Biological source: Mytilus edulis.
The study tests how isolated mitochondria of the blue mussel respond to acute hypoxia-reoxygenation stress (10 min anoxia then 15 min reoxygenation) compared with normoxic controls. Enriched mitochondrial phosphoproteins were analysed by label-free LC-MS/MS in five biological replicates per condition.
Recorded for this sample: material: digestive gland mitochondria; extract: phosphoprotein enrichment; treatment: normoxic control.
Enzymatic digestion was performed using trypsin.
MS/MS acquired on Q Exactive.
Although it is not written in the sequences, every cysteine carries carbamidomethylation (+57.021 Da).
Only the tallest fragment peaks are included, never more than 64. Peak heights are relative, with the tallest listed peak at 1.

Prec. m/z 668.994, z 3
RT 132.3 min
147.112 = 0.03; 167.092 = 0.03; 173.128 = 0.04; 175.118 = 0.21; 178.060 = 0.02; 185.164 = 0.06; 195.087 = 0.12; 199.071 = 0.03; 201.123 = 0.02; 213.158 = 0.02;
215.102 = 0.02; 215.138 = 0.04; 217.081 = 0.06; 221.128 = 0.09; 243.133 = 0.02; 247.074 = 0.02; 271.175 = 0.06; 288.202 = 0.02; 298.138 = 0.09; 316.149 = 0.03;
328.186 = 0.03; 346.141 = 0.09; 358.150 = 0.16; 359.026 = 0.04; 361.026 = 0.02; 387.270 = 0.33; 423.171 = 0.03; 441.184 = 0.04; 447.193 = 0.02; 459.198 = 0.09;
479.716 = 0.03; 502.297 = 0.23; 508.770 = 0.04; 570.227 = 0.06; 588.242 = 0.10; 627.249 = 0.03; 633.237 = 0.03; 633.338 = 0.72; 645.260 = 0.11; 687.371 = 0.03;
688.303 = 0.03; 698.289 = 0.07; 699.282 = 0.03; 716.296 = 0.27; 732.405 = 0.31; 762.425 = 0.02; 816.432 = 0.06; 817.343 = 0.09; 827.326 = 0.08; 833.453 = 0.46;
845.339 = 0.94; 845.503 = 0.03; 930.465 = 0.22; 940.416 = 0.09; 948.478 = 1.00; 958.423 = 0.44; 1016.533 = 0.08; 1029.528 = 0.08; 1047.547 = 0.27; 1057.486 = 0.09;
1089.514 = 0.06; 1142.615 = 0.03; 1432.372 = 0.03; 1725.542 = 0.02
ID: GHYTEGAELVDTVMDVIR, probability 99%
Modified residues: none
Formula: C86H137N23O30S
Monoisotopic mass: 2003.9622 Da
Bonds covered: 16 of 17
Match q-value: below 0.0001
From protein: Tubulin beta chain (MEDL_33542, A0A8S3SMY1)
Species: Mytilus edulis
Residues the ladder does not order: G1-H2
Assignments:
147.112 = 0.03 (unassigned); 167.092 = 0.03 (a_2); 173.128 = 0.04 (internal TV-CO); 175.118 = 0.21 (y_1); 178.060 = 0.02 (unassigned); 185.164 = 0.06 (internal LV-CO); 195.087 = 0.12 (b_2); 199.071 = 0.03 (internal DT-H2O); 201.123 = 0.02 (internal TV); 213.158 = 0.02 (internal LV);
215.102 = 0.02 (internal VD); 215.138 = 0.04 (internal EL-CO); 217.081 = 0.06 (internal DT); 221.128 = 0.09 (unassigned); 243.133 = 0.02 (internal EL); 247.074 = 0.02 (internal MD); 271.175 = 0.06 (y_2-NH3); 288.202 = 0.02 (y_2); 298.138 = 0.09 (internal VDT-H2O); 316.149 = 0.03 (internal VDT);
328.186 = 0.03 (internal LVD); 346.141 = 0.09 (internal VMD); 358.150 = 0.16 (b_3); 359.026 = 0.04 (unassigned); 361.026 = 0.02 (unassigned); 387.270 = 0.33 (y_3); 423.171 = 0.03 (b_8^2); 441.184 = 0.04 (b_4-H2O); 447.193 = 0.02 (internal DTVM); 459.198 = 0.09 (b_4);
479.716 = 0.03 (b_9^2); 502.297 = 0.23 (y_4); 508.770 = 0.04 (unassigned); 570.227 = 0.06 (b_5-H2O); 588.242 = 0.10 (b_5); 627.249 = 0.03 (b_6-H2O); 633.237 = 0.03 (unassigned); 633.338 = 0.72 (y_5); 645.260 = 0.11 (b_6); 687.371 = 0.03 (unassigned);
688.303 = 0.03 (a_7); 698.289 = 0.07 (b_7-H2O); 699.282 = 0.03 (unassigned); 716.296 = 0.27 (b_7); 732.405 = 0.31 (y_6); 762.425 = 0.02 (unassigned); 816.432 = 0.06 (y_7-NH3); 817.343 = 0.09 (a_8); 827.326 = 0.08 (b_8-H2O); 833.453 = 0.46 (y_7);
845.339 = 0.94 (b_8); 845.503 = 0.03 (unassigned); 930.465 = 0.22 (y_8-H2O); 940.416 = 0.09 (b_9-H2O); 948.478 = 1.00 (y_8); 958.423 = 0.44 (b_9); 1016.533 = 0.08 (unassigned); 1029.528 = 0.08 (y_9-H2O); 1047.547 = 0.27 (y_9); 1057.486 = 0.09 (b_10);
1089.514 = 0.06 (unassigned); 1142.615 = 0.03 (y_10-H2O); 1432.372 = 0.03 (unassigned); 1725.542 = 0.02 (unassigned)